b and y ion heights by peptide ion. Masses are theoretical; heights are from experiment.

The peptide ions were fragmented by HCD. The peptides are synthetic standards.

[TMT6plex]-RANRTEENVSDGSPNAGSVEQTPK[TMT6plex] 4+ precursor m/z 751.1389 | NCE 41
{237.168, 15} [y2++];
{364.230, 1} [b4++];
{376.276, 30} [y1];
{386.271, 4} [b1];
{473.328, 100} [y2];
{479.275, 3} [b6++];
{501.257, 5} [b11+++];
{520.264, 2} [b12+++];
{543.796, 4} [b7++];
{549.275, 4} [b13+++];
{574.376, 16} [y3];
{581.625, 1} [b14+++];
{600.818, 5} [b8++];
{619.640, 3} [b15+++];
{643.319, 2} [b16+++];
{650.352, 2} [b9++];
{693.868, 3} [b10++];
{702.435, 7} [y4];
{751.381, 44} [b11++];
{779.892, 11} [b12++];
{808.410, 4} [y14++];
{823.408, 22} [b13++];
{831.477, 8} [y5];
{871.935, 1} [b14++];
{928.956, 11} [b15++];
{964.475, 2} [b16++];
{992.985, 4} [b17++];
{1023.003, 8} [y18++];
{1036.501, 2} [b18++];
{1138.048, 1} [y20++]

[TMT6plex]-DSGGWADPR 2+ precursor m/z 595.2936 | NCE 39
{175.119, 15} [y1];
{272.172, 100} [y2];
{345.197, 6} [b1];
{432.229, 2} [b2];
{489.251, 2} [b3];
{546.272, 3} [b4];
{732.351, 3} [b5];
{803.389, 2} [b6];
{918.415, 16} [b7]

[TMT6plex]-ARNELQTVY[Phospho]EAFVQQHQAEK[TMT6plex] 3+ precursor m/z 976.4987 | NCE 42
{301.207, 17} [b1];
{350.701, 12} [b4++];
{376.276, 86} [y1];
{421.240, 13} [y5++];
{471.272, 28} [b6++];
{505.318, 44} [y2];
{521.796, 61} [b7++];
{571.330, 58} [b8++];
{576.355, 100} [y3];
{692.845, 65} [b9++];
{700.394, 22} [b4];
{704.414, 69} [y4];
{757.366, 76} [b10++];
{792.885, 61} [b11++];
{813.478, 11} [b5];
{841.473, 52} [y5];
{866.419, 12} [b12++];
{941.537, 18} [b6];
{1097.590, 14} [y7]

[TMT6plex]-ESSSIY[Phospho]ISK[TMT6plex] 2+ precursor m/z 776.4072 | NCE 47
{359.213, 86} [b1];
{376.276, 77} [y1];
{446.245, 47} [b2];
{463.308, 69} [y2];
{533.277, 45} [b3];
{576.392, 33} [y3];
{620.309, 100} [b4];
{733.393, 51} [b5];
{819.422, 13} [y4];
{976.423, 18} [b6]

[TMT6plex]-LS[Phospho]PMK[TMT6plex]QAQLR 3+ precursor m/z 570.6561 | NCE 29
{175.119, 17} [y1];
{288.203, 1} [y2];
{343.254, 6} [b1];
{416.262, 1} [y3];
{486.811, 3} [y6++];
{510.253, 10} [b2];
{548.306, 5} [b5++];
{552.331, 1} [y7++];
{600.858, 100} [y8++];
{612.335, 3} [b6++];
{615.357, 3} [y5];
{647.853, 3} [b7++];
{711.883, 3} [b8++];
{768.425, 3} [b9++]

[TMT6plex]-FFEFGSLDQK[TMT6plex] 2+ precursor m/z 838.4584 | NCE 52
{376.276, 17} [y1];
{377.239, 100} [b1];
{504.334, 16} [y2];
{524.307, 33} [b2];
{619.361, 2} [y3];
{653.350, 29} [b3];
{800.418, 5} [b4];
{857.440, 5} [b5];
{944.472, 1} [b6]

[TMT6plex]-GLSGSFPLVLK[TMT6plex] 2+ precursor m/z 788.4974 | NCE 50
{287.192, 96} [b1];
{376.276, 58} [y1];
{400.276, 50} [b2];
{487.308, 37} [b3];
{489.360, 35} [y2];
{544.329, 54} [b4];
{588.428, 11} [y3];
{631.361, 100} [b5];
{778.430, 50} [b6];
{798.565, 7} [y5];
{875.482, 7} [b7];
{988.567, 7} [b8]

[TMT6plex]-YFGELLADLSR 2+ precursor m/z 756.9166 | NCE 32
{175.119, 27} [y1];
{262.151, 5} [y2];
{375.235, 100} [y3];
{393.234, 38} [b1];
{394.237, 4} [y7++];
{490.262, 5} [y4];
{540.302, 16} [b2];
{561.299, 6} [y5];
{597.323, 5} [b3];
{674.383, 6} [y6];
{726.366, 26} [b4];
{787.467, 14} [y7];
{839.450, 27} [b5];
{916.510, 3} [y8];
{952.534, 14} [b6];
{973.531, 15} [y9];
{1023.571, 8} [b7];
{1120.600, 25} [y10];
{1138.598, 50} [b8];
{1251.682, 4} [b9];
{1338.714, 6} [b10]

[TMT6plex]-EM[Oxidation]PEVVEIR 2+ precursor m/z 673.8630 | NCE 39
{175.119, 49} [y1];
{288.203, 100} [y2];
{359.213, 39} [b1];
{417.246, 3} [y3];
{506.248, 8} [b2];
{516.314, 3} [y4];
{615.382, 12} [y5];
{732.344, 6} [b4];
{831.412, 4} [b5];
{841.478, 17} [y7];
{930.480, 1} [b6];
{1059.523, 3} [b7]

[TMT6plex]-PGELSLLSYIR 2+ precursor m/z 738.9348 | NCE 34
{175.119, 100} [y1];
{288.203, 7} [y2];
{327.223, 2} [b1];
{384.244, 12} [b2];
{451.266, 6} [y3];
{513.287, 49} [b3];
{538.298, 12} [y4];
{626.371, 19} [b4];
{651.382, 9} [y5];
{713.403, 25} [b5];
{764.466, 8} [y6];
{826.487, 32} [b6];
{851.499, 14} [y7];
{939.571, 23} [b7];
{964.583, 24} [y8];
{1026.603, 22} [b8];
{1093.625, 5} [y9];
{1150.647, 9} [y10];
{1189.667, 9} [b9];
{1302.751, 17} [b10]

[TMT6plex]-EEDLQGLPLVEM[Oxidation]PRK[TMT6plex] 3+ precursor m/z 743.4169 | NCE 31
{315.218, 15} [y3++];
{359.213, 27} [b1];
{376.276, 29} [y1];
{388.736, 33} [y4++];
{453.257, 3} [y5++];
{488.255, 24} [b2];
{502.792, 4} [y6++];
{603.282, 100} [b3];
{607.860, 51} [y8++];
{629.430, 7} [y3];
{664.402, 6} [y9++];
{692.913, 26} [y10++];
{756.942, 11} [y11++];
{776.465, 4} [y4];
{813.484, 62} [y12++];
{844.425, 28} [b5];
{870.998, 16} [y13++];
{901.446, 69} [b6];
{905.508, 8} [y5];
{926.987, 3} [b14++];
{935.519, 17} [y14++];
{1004.576, 76} [y6];
{1014.531, 94} [b7];
{1117.660, 3} [y7];
{1214.713, 32} [y8];
{1224.667, 9} [b9];
{1323.736, 6} [b10];
{1384.818, 3} [y10];
{1452.778, 14} [b11]

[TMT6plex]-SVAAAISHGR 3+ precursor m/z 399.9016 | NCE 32
{175.119, 16} [y1];
{185.103, 9} [y3++];
{228.619, 11} [y4++];
{232.140, 11} [y2];
{285.161, 5} [y5++];
{317.202, 8} [b1];
{320.680, 2} [y6++];
{369.199, 19} [y3];
{416.271, 25} [b2];
{456.231, 93} [y4];
{487.308, 59} [b3];
{558.345, 100} [b4];
{569.315, 31} [y5];
{629.382, 75} [b5];
{640.353, 16} [y6];
{711.390, 7} [y7];
{742.466, 4} [b6];
{782.427, 2} [y8];
{829.498, 2} [b7]